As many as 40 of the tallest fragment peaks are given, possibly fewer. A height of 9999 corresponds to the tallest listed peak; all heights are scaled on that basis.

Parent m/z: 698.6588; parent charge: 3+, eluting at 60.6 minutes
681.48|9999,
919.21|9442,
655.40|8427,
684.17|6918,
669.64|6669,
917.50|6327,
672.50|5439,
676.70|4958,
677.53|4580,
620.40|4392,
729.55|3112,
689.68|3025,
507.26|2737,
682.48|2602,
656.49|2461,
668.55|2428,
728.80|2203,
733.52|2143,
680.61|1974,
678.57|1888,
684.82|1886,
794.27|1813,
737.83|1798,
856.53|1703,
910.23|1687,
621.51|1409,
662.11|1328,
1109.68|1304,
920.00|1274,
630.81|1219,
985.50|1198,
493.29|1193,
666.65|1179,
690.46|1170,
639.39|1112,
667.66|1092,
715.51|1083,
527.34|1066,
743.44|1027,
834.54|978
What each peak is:
| m/z | ion |
|---|---|
| 507.26 | y4+ |
| 620.40 | y5+ |
| 834.54 | y7+ |
| 1109.68 | y9+ |
| 676.70 | y11++ |
| 919.21 | y16++ |
| 743.44 | b7+ |
| 856.53 | b8+ |
| 985.50 | b9+ |
| 493.29 | b9++ |
| 630.81 | b11++ |
| 681.48 | b12++ |
| 737.83 | b13++ |
| 917.50 | b16++ |
| 672.50 | b12-H2O++ |
| 715.51 | y6-H2O+ or a7+ |
| 733.52 | y6+ or y12++ |
| 621.51 | y5+ M+1 |
Sequence: [Carbamidomethyl]-AEGARSNIEC[Carbamidomethyl]DTLIMDNK
P(correct): 0.70
Could also be: none found

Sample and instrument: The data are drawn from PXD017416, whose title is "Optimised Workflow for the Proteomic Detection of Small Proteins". The sample is from Bacillus subtilis subsp. subtilis str. 168. Recorded for this sample: strain: 168 trp+; material: cells; extract: Lys-C digest; method: LTQ Orbitrap Elite, CID. The technique used to fragment the peptides was CID. Fragment tolerance: 0.5 m/z.